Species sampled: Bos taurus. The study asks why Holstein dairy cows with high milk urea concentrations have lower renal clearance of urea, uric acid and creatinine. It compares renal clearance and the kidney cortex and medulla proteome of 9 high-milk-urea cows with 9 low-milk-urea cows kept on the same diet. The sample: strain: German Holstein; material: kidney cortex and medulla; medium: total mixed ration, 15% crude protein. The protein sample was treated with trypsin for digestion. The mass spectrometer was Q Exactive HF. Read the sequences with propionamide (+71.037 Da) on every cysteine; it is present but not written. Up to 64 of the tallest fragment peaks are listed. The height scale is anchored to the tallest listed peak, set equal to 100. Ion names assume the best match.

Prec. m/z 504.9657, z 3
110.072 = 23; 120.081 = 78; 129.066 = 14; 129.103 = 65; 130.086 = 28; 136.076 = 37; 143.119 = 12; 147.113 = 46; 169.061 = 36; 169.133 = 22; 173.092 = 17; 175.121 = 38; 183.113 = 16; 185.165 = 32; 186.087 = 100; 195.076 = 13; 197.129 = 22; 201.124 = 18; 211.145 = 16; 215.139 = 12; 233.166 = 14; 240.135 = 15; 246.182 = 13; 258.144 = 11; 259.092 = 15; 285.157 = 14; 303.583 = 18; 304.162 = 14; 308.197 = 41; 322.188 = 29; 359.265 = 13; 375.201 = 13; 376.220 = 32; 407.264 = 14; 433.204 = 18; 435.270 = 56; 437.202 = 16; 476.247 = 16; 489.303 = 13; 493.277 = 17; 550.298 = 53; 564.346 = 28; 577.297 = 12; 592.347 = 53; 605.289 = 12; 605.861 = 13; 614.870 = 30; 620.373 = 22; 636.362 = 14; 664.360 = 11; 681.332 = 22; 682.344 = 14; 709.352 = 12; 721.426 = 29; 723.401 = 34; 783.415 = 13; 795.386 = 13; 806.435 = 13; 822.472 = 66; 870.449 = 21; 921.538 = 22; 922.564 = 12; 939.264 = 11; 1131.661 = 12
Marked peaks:
120.081	F immonium
129.103	y1-H2O
130.086	y1-NH3
147.113	y1
169.061	b2-NH3
186.087	b2
246.182	y2
285.157	b3
308.197	PPL internal
359.265	y3
375.201	NFL internal
407.264	VPPL internal
476.247	TNFL internal
489.303	y4-NH3
564.346	a6
592.347	b6
605.861	y11-H2O(2+)
614.870	y11(2+)
620.373	y5
721.426	y6
822.472	y7
921.538	y8
1131.661	y10
Best match: GQVPPLVTTNFLVK
How sure: 0.99
Mods: none
Molecular formula: C71H117N17O19
Calculated mass: 1511.8712 Da
Mass error: +2.7 ppm
Matched intensity: 48%
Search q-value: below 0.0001
From protein: SEC24 homolog C, COPII coat complex component (SEC24C, E1BIU0)
Organism: Bos taurus
Order taken from the database: G1-Q2, P5-L6, N10-F11